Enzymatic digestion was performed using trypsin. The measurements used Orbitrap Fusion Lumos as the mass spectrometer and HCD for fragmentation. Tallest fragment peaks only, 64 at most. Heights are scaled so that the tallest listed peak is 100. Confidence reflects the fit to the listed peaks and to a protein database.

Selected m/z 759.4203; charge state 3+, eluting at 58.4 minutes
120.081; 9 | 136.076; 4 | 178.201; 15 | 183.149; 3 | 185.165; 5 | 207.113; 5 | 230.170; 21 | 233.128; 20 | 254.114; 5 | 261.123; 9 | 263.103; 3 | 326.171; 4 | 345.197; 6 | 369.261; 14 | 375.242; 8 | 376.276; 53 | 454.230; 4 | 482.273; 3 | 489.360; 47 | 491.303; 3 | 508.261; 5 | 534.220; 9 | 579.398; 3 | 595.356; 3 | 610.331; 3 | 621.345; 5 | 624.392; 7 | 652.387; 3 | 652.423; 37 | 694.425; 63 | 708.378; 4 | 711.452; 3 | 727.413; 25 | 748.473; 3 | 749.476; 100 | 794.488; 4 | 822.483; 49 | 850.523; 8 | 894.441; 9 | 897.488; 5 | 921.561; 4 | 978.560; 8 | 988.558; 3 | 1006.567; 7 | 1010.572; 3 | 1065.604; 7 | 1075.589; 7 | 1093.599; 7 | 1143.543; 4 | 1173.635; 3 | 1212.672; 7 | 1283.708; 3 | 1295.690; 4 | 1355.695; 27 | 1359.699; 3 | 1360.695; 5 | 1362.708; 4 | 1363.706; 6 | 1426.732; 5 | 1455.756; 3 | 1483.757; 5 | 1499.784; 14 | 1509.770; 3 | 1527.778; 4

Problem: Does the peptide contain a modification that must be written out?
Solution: Yes, the peptide has a TMT 6/10/11-plex tag on K18.

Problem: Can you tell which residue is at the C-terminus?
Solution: K (lysine).

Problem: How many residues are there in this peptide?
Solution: 18 residues in total.

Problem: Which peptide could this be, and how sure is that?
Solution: VIRPLDQPSSFDATPYIK(tmt) (prob. 0.99)

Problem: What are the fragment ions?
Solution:
| m/z | ion |
|---|---|
| 376.28 | y1 |
| 489.36 | y2 |
| 652.42 | y3 |
| 749.48 | y4 |
| 375.24 | y4^2 |
| 850.52 | y5 |
| 921.56 | y6 |
| 369.26 | b3 |
| 579.40 | b5 |
| 694.43 | b6 |
| 822.48 | b7 |
| 1006.57 | b9 |
| 1093.60 | b10 |
| 1355.70 | b12 |
| 1426.73 | b13 |
| 1527.78 | b14 |
| 988.56 | b9-H2O |
| 1075.59 | b10-H2O |
| 1509.77 | b14-H2O |
| 185.17 | a2 |
| 794.49 | a7 |
| 1065.60 | a10 |
| 1499.78 | a14 |
| 233.13 | internal PY-CO |
| 261.12 | internal PY |
| 263.10 | internal FD |
| 326.17 | internal PLD |
| 454.23 | internal PLDQ |
| 482.27 | internal RPLD |
| 534.22 | internal PSSFD |
| 120.08 | F immonium |
| 136.08 | Y immonium |
| 230.17 | tag ion |